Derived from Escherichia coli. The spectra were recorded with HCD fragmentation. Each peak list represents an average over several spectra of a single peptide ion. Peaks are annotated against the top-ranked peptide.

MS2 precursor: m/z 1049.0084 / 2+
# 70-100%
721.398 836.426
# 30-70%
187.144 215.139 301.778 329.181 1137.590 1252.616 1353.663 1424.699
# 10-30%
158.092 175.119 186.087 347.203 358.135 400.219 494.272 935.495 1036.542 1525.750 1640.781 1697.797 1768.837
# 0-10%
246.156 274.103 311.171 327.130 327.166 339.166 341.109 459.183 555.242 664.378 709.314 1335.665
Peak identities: y1 +R (175.119), y2 +A (246.156), y3 +T (347.203), y4 +F (494.272), y6 +GL (664.378), y7 +G (721.398), y8 +N[+0.9840] (836.426), y9 +V (935.495), y10 +T (1036.542), y11 +T (1137.590), y12 +D (1252.616), y13 +T (1353.663), y14 +A (1424.699), y15 +T (1525.750), y16 +D (1640.781), y17 +G (1697.797), y18 +A (1768.837), b2 +TL (215.139), b3 +N (329.181), b4 +A (400.219), y1-NH3 (158.092), y13-H2O (1335.665), b3-H2O (311.171), b6-NH3 (555.242), a2 (187.144), int(NA) (186.087), int(GDT) (274.103), int(NAGD) (358.135)
Proposed peptide: TLNAGDTATDTTVN[+0.9840]GGLFTAR (0.99)
Theoretical neutral mass: 2096.0022 Da | Share of listed intensity explained: 90% | Backbone bonds with an ion: 18 of 20 | Order not shown by the fragments: T1-L2, G16-L17